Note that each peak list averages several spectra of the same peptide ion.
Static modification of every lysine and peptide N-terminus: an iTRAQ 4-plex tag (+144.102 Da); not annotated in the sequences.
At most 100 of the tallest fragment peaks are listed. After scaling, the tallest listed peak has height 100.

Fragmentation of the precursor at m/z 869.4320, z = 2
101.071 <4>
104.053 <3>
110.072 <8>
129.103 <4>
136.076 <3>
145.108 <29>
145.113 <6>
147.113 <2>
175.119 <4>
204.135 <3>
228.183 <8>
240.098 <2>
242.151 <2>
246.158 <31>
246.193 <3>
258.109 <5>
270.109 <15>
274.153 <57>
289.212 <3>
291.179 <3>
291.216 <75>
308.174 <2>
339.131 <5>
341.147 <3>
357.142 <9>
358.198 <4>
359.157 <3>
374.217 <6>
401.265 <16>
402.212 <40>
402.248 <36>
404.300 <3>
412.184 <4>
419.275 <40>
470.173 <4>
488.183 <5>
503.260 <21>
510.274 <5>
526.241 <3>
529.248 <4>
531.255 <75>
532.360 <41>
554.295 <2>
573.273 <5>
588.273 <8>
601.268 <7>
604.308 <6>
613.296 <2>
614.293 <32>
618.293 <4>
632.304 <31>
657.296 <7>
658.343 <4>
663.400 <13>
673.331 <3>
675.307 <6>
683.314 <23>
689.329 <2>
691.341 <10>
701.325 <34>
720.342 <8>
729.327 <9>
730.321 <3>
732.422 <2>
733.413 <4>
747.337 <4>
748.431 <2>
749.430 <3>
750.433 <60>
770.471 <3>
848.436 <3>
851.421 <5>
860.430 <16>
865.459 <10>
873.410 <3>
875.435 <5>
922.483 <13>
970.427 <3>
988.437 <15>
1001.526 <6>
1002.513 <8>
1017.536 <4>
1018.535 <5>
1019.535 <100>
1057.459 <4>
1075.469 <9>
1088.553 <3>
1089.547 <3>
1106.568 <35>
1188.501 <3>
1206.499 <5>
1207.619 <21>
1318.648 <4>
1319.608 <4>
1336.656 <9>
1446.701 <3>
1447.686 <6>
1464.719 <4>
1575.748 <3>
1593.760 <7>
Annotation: 291.216 -> y1 | 419.275 -> y2 | 532.360 -> y3 | 663.400 -> y4 | 750.433 -> y5 | 865.459 -> y6 | 922.483 -> y7 | 1019.535 -> y8 | 510.274 -> y8 2+ | 1106.568 -> y9 | 1207.619 -> y10 | 604.308 -> y10 2+ | 1336.656 -> y11 | 1464.719 -> y12 | 274.153 -> b1 | 402.212 -> b2 | 531.255 -> b3 | 632.304 -> b4 | 873.410 -> b7 | 988.437 -> b8 | 1075.469 -> b9 | 401.265 -> y2-H2O | 402.248 -> y2-NH3 | 732.422 -> y5-H2O | 733.413 -> y5-NH3 | 848.436 -> y6-NH3 | 1001.526 -> y8-H2O | 1002.513 -> y8-NH3 | 1088.553 -> y9-H2O | 1089.547 -> y9-NH3 | 1318.648 -> y11-H2O | 1446.701 -> y12-H2O | 614.293 -> b4-H2O | 701.325 -> b5-H2O | 970.427 -> b8-H2O | 1057.459 -> b9-H2O | 1188.501 -> b10-H2O | 246.158 -> a1 | 374.217 -> a2 | 503.260 -> a3 | 860.430 -> prec-H2O 2+ | 240.098 -> int. QE-H2O | 242.151 -> int. LQ | 258.109 -> int. QE | 270.109 -> int. PGD | 341.147 -> int. QET-H2O | 357.142 -> int. SPGD | 359.157 -> int. QET | 488.183 -> int. PGDSM | 601.268 -> int. PGDSML | 101.071 -> immonium Q | 104.053 -> immonium M | 145.108 -> whole tag
Candidates:
- EQETSPGDSMLQK, 0.99
Modified residues: only the fixed ones; Elemental formula: C66[13C]6H120N18[15N]2O27S; Explained intensity: 81%; Bond coverage: 12 of 12

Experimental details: The sample comes from Plasmodium falciparum. Spectra were acquired by HCD fragmentation.